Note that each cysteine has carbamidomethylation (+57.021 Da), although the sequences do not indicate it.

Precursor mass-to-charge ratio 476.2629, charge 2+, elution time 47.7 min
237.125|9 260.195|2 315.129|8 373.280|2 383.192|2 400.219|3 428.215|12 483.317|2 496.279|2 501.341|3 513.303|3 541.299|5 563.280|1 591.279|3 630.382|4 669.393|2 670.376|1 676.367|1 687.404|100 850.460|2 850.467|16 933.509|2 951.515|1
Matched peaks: y6 at 687.404; y7 at 850.467; internal GEQL at 428.215; a2 at 237.125; internal GEQ at 315.129; y5 at 630.382; y4 at 501.341; y3 at 373.280; y6-H2O at 669.393; y2 at 260.195; p at 951.515; y6-NH3 at 670.376
Best match: TYGEQLLK
Chance of being right: 99%
Not ruled out: -
Monoisotopic mass: 950.5073 Da; Matched intensity: 87%; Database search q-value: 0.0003; Protein match: Internal (Core) protein (A0A6M4B765); Protein positions: 793-800; Precursor neutral mass: 950.511 Da

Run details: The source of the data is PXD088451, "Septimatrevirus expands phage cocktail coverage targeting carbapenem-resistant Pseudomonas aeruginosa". Proteins were subjected to digestion with trypsin. Tandem mass spectra were obtained on timsTOF HT.